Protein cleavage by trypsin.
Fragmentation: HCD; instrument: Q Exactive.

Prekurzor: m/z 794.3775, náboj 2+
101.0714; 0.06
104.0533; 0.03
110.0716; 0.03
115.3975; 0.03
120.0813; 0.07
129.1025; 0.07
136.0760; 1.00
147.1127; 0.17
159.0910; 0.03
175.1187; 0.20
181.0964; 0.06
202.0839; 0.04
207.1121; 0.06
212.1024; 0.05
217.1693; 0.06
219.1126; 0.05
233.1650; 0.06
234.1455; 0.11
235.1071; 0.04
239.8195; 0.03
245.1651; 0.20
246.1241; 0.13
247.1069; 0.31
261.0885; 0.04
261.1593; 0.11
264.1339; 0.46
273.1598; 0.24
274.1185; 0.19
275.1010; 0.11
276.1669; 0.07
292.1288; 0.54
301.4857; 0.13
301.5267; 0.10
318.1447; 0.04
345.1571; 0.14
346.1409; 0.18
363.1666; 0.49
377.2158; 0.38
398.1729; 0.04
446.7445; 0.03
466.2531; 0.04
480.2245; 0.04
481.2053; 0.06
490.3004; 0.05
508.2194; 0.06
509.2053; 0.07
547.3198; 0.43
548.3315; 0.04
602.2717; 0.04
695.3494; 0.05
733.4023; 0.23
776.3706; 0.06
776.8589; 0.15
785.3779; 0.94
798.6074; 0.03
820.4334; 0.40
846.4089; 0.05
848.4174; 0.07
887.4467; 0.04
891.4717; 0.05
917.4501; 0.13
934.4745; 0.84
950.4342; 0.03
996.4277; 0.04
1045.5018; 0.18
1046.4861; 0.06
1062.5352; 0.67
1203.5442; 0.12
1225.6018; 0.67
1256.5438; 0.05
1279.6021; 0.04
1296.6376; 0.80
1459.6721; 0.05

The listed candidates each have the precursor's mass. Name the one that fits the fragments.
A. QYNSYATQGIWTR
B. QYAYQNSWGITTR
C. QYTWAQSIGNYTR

B fits best.

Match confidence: 0.99
Fragment annotation:
a1 101.0714
immonium Y 136.0760
immonium W 159.0910
y1 175.1187
NS internal 202.0839
YA-CO internal 207.1121
YA internal 235.1071
a2 264.1339
b2-H2O 274.1185
b2-NH3 275.1010
y2 276.1669
b2 292.1288
b3-H2O 345.1571
b3-NH3 346.1409
b3 363.1666
y3 377.2158
YAY internal 398.1729
y4 490.3004
b4-H2O 508.2194
b4-NH3 509.2053
y5 547.3198
y6 733.4023
prec-H2O++ 785.3779
y7 820.4334
y8-NH3 917.4501
y8 934.4745
y9-NH3 1045.5018
y9 1062.5352
y10 1225.6018
y11-NH3 1279.6021
y11 1296.6376